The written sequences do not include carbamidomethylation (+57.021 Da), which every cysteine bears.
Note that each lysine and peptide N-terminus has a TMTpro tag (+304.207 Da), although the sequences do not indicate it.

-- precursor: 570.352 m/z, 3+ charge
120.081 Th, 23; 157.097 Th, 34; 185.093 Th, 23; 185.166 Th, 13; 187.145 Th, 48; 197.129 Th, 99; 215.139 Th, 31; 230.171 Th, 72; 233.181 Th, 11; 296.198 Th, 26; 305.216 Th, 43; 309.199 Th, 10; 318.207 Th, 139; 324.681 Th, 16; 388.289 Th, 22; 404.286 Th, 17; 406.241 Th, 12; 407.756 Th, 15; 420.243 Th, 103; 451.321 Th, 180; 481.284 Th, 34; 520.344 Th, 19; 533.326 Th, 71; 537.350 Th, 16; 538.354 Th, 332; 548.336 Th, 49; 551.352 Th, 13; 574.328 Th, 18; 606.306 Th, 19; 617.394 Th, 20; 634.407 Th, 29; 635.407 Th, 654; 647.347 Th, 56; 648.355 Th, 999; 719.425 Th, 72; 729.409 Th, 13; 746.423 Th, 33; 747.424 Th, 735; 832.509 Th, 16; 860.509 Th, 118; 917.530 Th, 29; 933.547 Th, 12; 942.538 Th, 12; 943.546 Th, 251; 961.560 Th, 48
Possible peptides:
  DLDVITIPSK, probability 0.99
PTMs: only the fixed ones; Calculated mass: 1708.0268 Da; Matched intensity: 88%; Bonds covered: 9 of 9; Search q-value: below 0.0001; Source protein: Kinesin-like protein KIF2A (Kif2a, P28740); Protein's organism: Mus musculus; Neutral mass: 1708.034 Da; Residues the ladder does not order: none
Peak identities: 648.355 -> b3+, 747.424 -> b4+, 635.407 -> y3+, 538.354 -> y2+, 943.546 -> b6-H2O+, 451.321 -> y1+, 318.207 -> y3++, 860.509 -> b5+, 420.243 -> b1+, 197.129 -> internal IT-H2O, 719.425 -> a4+, 533.326 -> b2+, 961.560 -> b6+, 187.145 -> internal IT-CO, 305.216 -> tag ion, 157.097 -> internal PS-CO, 215.139 -> internal IT, 185.093 -> internal PS, 617.394 -> y3-H2O+, 520.344 -> y2-H2O+, 832.509 -> y5-NH3+, 729.409 -> b4-H2O+, 309.199 -> y3-H2O++

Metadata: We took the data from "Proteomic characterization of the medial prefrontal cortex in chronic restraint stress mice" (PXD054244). Derived from Mus musculus. Conditions of this sample: material: medial prefrontal cortex. The digesting enzyme was trypsin. Measured on Orbitrap Fusion Lumos.